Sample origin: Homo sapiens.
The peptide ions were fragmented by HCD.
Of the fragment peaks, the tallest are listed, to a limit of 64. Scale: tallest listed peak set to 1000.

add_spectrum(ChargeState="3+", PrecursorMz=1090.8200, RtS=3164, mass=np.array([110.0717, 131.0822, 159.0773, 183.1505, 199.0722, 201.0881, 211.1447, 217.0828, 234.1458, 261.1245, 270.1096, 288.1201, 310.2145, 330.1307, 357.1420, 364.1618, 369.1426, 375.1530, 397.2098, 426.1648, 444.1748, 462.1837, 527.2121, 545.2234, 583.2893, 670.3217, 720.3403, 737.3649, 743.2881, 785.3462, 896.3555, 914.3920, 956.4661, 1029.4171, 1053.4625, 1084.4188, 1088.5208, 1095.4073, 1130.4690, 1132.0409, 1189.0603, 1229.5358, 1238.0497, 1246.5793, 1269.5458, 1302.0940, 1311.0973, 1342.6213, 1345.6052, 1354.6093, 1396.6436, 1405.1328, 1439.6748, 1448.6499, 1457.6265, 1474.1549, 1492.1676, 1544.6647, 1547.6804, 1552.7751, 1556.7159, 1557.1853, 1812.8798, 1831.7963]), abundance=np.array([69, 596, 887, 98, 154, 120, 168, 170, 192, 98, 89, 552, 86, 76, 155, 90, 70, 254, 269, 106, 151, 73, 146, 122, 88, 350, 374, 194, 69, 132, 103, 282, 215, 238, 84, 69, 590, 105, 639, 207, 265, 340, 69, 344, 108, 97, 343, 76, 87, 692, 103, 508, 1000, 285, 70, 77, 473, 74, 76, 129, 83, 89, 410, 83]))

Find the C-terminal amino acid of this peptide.
K (lysine).

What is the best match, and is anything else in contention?
1. SAESSTSEDNSPEHPYLPLVTDEDSWYSK, probability 0.99

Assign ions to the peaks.
110.0717 imm. H; 131.0822 a2; 159.0773 b2; 183.1505 internal LP-CO; 199.0722 internal ES-H2O; 201.0881 internal AE; 211.1447 internal LP; 217.0828 internal ES; 234.1458 y2; 261.1245 internal PY; 270.1096 b3-H2O; 288.1201 b3; 310.2145 internal PLV; 357.1420 b4-H2O; 364.1618 internal PEH; 375.1530 b4; 397.2098 y3; 444.1748 b5-H2O; 462.1837 b5; 545.2234 b6-H2O; 583.2893 y4; 670.3217 y5; 720.3403 y12++; 737.3649 internal PEHPYL; 785.3462 y6; 914.3920 y7; 1029.4171 y8; 1088.5208 y18++; 1095.4073 b11; 1130.4690 y9; 1132.0409 y19++; 1189.0603 y20++; 1229.5358 y10; 1238.0497 y21-NH3++; 1246.5793 y21++; 1302.0940 y22-H2O++; 1311.0973 y22++; 1342.6213 y11; 1345.6052 y23-H2O++; 1354.6093 y23++; 1405.1328 y24++; 1439.6748 y12; 1448.6499 y25++; 1492.1676 y26++; 1547.6804 y27-H2O++; 1812.8798 y15